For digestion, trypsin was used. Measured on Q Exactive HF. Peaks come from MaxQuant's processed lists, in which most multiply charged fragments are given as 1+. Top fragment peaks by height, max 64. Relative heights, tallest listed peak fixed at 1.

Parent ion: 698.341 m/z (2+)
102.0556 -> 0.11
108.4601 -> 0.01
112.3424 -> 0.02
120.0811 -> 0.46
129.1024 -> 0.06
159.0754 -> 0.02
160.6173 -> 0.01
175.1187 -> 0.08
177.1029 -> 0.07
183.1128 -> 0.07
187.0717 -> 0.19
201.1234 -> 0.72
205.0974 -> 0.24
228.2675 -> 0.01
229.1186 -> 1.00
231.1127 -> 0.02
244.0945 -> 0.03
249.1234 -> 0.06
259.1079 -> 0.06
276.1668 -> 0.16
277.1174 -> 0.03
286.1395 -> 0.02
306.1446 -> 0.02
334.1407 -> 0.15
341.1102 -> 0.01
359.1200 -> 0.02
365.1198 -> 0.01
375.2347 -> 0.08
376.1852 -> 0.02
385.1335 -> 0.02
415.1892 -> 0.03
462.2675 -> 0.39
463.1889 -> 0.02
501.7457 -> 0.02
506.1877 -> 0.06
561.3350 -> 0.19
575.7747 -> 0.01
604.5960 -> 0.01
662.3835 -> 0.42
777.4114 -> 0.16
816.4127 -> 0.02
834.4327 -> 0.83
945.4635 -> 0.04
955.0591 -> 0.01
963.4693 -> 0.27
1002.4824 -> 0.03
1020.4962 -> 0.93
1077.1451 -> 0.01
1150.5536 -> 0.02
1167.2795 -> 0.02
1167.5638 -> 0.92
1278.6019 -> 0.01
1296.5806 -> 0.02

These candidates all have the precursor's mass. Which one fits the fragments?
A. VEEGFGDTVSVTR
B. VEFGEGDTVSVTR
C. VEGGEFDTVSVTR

It's B: VEFGEGDTVSVTR. b and y ions matched to peaks: 11 for A, 13 for B and 10 for C.

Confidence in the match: confident
Labelled peaks: 229.1186 b2, 1020.4962 y10, 1167.5638 y11, 834.4327 y8, 201.1234 a2, 120.0811 immonium F, 662.3835 y6, 462.2675 y4, 963.4693 y9, 205.0974 internal FG, 561.3350 y5, 187.0717 internal GE, 777.4114 y7, 276.1668 y2, 334.1407 internal EFG, 102.0556 immonium E, 175.1187 y1, 375.2347 y3, 177.1029 internal FG-CO, 249.1234 internal EF-CO, 259.1079 internal EF-H2O, 945.4635 y9-H2O, 1002.4824 y10-H2O, 244.0945 internal GEG, 277.1174 internal EF, 501.7457 y10-H2O^2, 376.1852 b3, 359.1200 internal GEGD, 159.0754 internal GE-CO, 1278.6019 y12-H2O, 575.7747 y11-NH3^2